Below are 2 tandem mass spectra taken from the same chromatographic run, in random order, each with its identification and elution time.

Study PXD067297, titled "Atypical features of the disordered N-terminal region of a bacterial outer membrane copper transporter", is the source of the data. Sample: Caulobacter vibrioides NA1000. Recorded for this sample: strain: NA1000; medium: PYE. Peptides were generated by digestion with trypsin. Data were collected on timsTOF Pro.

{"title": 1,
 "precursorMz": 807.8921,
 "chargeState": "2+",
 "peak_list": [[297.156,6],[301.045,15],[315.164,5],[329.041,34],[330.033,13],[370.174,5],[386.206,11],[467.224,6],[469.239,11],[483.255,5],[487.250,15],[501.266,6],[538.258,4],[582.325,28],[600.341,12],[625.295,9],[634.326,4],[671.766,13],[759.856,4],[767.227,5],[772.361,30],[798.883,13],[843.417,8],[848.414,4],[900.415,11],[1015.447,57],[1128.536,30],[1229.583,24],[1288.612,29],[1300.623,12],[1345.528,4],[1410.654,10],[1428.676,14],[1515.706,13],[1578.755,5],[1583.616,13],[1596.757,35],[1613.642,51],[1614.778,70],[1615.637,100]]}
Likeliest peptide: VSQATLN[+0.9840]QFSAEYR
Match probability: 90%
Competing matches: VSQATLNQ[+0.9840]FSAEYR (10%)
Annotation (first sequence): 297.16 (b3-H2O); 315.16 (b3); 386.21 (b4); 467.22 (y3); 469.24 (b5-H2O); 487.25 (b5); 538.26 (y4); 582.33 (b6-H2O); 600.34 (b6); 625.30 (y5); 772.36 (y6); 798.88 (precursor-H2O^2); 843.42 (b8); 900.42 (y7); 1015.45 (y8); 1128.54 (y9); 1229.58 (y10); 1300.62 (y11); 1410.65 (y12-H2O); 1428.68 (y12); 1515.71 (y13); 1614.78 (precursor)
Eluted at 28.0 min

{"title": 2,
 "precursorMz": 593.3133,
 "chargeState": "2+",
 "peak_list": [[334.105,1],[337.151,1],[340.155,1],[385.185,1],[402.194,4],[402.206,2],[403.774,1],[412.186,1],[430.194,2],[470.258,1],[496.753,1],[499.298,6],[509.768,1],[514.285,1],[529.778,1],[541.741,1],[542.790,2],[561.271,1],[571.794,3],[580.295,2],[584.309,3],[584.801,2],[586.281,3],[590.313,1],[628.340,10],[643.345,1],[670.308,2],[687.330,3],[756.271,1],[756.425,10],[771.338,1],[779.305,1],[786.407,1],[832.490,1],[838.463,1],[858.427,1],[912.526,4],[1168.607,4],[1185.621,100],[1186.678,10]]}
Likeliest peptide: TGDGVKEPLNR
Match probability: 99%
Annotation: 412.19 (b5-H2O); 430.19 (b5); 499.30 (y4); 542.79 (y10^2); 584.31 (precursor-H2O^2); 584.80 (precursor-NH3^2); 628.34 (y5); 670.31 (b7-NH3); 687.33 (b7); 912.53 (y8); 1185.62 (precursor)
Eluted at 21.0 min